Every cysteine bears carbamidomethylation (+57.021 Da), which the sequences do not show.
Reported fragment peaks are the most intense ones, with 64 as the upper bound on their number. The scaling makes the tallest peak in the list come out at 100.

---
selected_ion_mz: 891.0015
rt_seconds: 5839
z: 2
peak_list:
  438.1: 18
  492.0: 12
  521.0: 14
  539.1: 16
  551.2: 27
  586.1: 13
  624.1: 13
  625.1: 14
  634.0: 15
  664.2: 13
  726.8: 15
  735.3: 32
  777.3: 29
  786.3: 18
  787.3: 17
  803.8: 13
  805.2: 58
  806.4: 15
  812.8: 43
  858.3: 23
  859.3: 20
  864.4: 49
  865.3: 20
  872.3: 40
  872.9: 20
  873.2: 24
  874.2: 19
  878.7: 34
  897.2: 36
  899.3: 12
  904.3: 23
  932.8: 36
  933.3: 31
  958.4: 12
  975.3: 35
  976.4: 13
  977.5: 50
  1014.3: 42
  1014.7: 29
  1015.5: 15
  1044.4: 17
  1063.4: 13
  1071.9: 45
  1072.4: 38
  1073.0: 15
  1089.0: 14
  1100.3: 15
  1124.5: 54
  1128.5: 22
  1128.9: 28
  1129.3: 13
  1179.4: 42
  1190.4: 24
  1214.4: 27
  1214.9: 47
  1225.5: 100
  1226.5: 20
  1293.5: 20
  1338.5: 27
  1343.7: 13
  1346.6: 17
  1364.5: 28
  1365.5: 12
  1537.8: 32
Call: GVATNLTFLEAIIGHPK [high]
Modifications: none; Calculated monoisotopic mass: 1779.9883 Da; Matched intensity: 35%; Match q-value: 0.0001; Residues the ladder does not order: G1-V2, N5-L6, G14-H15, P16-K17
Interpreted peaks: y11 at 1225.5 | y10 at 1124.5 | y9 at 977.5 | y8 at 864.4 | y15(2+) at 812.8 | b15 at 1537.8 | y7 at 735.3 | y14(2+) at 777.3 | y5 at 551.2 | y8 13C at 865.3 | y11 13C at 1226.5 | b8-H2O at 786.3 | y4 at 438.1 | b6-NH3 at 539.1 | b11-NH3 at 1100.3 | y13(2+) at 726.8 | b13 at 1343.7 | y6 at 664.2 | b9-H2O at 899.3

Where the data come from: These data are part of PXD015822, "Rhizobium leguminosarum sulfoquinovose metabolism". The sample under study is from Rhizobium cf. leguminosarum. Recorded for this sample: material: whole cell lysate; treatment: sulfoquinovose. The proteins underwent trypsin digestion. The instrument was LTQ Orbitrap Elite, and the fragmentation method was CID. Low-resolution MS/MS; allow 0.5 m/z on fragment masses.